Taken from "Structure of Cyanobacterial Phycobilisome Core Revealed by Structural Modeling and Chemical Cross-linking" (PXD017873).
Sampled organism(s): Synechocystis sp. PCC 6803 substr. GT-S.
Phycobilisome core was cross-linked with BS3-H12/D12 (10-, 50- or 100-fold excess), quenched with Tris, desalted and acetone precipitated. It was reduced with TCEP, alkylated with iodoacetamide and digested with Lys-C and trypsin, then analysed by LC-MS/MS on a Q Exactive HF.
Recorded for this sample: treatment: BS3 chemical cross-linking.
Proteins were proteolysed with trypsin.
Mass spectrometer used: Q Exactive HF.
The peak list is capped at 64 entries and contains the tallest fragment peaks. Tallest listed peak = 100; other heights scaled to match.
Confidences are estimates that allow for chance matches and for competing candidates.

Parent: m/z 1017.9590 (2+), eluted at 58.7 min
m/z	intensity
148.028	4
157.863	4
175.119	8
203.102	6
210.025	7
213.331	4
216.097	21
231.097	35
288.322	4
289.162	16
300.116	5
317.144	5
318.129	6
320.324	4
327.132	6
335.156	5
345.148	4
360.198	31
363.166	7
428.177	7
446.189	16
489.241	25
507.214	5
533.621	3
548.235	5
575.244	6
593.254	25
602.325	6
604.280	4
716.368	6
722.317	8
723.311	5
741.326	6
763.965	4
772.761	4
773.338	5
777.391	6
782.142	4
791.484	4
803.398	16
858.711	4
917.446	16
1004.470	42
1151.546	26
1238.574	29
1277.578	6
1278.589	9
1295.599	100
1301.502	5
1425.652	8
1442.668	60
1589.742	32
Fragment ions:
y(1) +R 175.12
y(2) +N 289.16
y(3) +A 360.20
y(4) +E 489.24
y(5) +L 602.33
y(6) +N 716.37
y(7) +S 803.40
y(8) +N 917.45
y(9) +S 1004.47
y(10) +F 1151.55
y(11) +S 1238.57
y(12) +G 1295.60
y(13) +F 1442.67
y(14) +F 1589.74
b(2) +TE 231.10
b(3) +S 318.13
b(4) +Q 446.19
b(5) +F 593.25
y(12)-H2O 1277.58
y(13)-NH3 1425.65
b(3)-H2O 300.12
b(4)-H2O 428.18
b(5)-H2O 575.24
b(6)-H2O 722.32
a(2) 203.10
int SQ 216.10
int SQF 363.17
Likeliest peptide: TESQFFGSFSNSNLEANR - 0.99
Mods: none
Formula: C87H127N25O32
Precursor mass error: -2.2 ppm
Intensity explained: 82%
Backbone bonds with an ion: 16 of 17
Protein's organism: Synechocystis sp.